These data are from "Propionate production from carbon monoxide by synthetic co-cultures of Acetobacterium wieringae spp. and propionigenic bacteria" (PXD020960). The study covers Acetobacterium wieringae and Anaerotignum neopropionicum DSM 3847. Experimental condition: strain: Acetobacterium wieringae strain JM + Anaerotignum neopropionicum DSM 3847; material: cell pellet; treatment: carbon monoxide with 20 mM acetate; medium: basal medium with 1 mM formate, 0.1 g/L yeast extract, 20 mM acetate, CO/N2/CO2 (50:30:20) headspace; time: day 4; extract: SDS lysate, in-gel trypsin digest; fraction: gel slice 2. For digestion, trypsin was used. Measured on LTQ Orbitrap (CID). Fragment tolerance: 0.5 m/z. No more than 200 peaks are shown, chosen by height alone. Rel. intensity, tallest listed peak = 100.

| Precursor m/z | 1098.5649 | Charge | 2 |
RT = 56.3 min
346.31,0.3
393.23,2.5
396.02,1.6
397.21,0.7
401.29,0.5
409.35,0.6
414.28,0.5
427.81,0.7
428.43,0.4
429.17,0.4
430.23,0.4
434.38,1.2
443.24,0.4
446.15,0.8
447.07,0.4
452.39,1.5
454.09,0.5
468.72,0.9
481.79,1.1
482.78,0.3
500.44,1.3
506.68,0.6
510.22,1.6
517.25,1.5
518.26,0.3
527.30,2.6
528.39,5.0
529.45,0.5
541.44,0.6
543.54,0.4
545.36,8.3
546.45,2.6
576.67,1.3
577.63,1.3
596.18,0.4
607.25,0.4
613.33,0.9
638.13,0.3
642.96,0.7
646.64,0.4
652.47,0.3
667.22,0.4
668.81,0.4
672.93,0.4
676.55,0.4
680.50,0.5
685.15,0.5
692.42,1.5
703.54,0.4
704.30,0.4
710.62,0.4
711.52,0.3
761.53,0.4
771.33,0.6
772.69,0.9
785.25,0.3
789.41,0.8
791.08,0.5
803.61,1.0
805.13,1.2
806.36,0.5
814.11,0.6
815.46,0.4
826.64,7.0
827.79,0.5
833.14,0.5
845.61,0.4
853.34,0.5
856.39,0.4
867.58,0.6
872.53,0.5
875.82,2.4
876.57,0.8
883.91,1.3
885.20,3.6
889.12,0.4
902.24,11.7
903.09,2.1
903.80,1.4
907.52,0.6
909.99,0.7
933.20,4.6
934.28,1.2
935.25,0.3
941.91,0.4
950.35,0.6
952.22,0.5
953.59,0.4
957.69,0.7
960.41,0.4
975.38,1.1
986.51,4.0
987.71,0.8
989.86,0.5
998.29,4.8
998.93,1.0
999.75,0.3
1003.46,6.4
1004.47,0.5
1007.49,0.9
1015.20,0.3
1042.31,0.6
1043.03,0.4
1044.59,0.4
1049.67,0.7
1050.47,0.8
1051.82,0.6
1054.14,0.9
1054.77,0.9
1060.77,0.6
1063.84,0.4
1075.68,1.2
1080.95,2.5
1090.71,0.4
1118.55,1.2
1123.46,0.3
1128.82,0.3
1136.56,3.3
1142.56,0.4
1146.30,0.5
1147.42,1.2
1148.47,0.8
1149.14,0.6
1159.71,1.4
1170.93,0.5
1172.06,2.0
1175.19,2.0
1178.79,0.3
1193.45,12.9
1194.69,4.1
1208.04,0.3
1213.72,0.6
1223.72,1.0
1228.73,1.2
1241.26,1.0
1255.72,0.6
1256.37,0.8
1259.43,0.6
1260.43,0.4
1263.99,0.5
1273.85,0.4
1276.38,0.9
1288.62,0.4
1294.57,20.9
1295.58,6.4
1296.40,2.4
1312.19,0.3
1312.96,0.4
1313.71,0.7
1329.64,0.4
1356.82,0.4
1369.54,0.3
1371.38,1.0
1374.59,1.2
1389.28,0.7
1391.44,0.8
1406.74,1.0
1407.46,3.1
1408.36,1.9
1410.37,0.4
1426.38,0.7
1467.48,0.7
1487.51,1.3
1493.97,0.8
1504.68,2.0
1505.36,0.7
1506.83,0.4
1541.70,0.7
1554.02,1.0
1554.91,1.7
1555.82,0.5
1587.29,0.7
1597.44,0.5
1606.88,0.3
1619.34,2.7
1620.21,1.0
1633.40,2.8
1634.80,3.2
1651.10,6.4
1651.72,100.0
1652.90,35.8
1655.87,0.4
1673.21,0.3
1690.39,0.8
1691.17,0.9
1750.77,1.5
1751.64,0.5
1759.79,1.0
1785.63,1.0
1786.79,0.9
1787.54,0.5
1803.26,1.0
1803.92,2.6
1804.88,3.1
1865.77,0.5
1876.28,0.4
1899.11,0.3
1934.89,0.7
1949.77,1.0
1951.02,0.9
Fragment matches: y3 = 393.23, y10 = 1136.56, y11 = 1193.45, y12 = 1294.57, y13 = 1407.46, y15 = 1651.72, y15^2 = 826.64, y16^2 = 875.82, y17^2 = 933.20, y18^2 = 998.29, b5 = 545.36, b8 = 902.24, b9 = 1003.46, b17 = 1803.92, y15-NH3 = 1634.80, b5-H2O = 527.30, b5-NH3 = 528.39, b8-NH3 = 885.20, b9-NH3 = 986.51, b5-NH3 13C = 529.45, b5 13C = 546.45, b8 13C = 903.09, b9 13C = 1004.47, y12 13C = 1295.58, y13 13C = 1408.36, y15 13C = 1652.90, b17 13C = 1804.88
Sequence: SLMNVPFITGSDELDALFVK
P(correct): 0.99
Calculated mass: 2195.1184 Da; Error: -1.4 ppm; Share of listed intensity explained: 65%; Bond coverage: 9 of 19; Species: Acetobacterium wieringae